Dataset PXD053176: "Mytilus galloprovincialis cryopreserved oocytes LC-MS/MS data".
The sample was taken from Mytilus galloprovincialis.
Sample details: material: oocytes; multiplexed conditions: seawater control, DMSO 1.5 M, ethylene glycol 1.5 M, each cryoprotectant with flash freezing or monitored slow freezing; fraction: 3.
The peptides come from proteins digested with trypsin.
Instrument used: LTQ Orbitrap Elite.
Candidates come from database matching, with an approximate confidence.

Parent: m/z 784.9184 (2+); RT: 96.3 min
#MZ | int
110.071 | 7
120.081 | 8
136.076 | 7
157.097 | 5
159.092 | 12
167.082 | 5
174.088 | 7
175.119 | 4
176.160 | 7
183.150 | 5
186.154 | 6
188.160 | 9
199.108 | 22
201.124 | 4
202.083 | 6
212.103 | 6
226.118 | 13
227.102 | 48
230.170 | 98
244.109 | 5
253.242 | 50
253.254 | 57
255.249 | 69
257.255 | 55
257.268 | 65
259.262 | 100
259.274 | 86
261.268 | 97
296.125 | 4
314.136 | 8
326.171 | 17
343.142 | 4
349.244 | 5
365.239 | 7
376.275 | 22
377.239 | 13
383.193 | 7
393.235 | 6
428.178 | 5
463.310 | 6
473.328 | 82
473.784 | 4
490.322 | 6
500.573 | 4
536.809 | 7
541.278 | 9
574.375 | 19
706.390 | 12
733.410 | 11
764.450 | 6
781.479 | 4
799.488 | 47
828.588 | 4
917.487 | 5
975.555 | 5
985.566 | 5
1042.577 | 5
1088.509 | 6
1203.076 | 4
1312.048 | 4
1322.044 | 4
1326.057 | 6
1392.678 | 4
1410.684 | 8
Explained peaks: 230.170 [intact tag], 473.328 [y2+], 799.488 [y5+], 376.275 [y1+], 574.375 [y3+], 159.092 [immonium W], 174.088 [a2+], 202.083 [b2+], 1042.577 [y7+], 428.178 [b4+], 985.566 [y6+], 781.479 [y5-H2O+]
Possible peptides:
  NSPEVGWPQTPK[+229.1629] [99%]
Calculated monoisotopic mass: 1567.8197 Da; Explained intensity: 25%; Bonds covered: 8 of 11; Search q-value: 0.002; Species: Mytilus galloprovincialis; Order not fixed by the main ion series: N1-S2, P3-E4, P8-Q9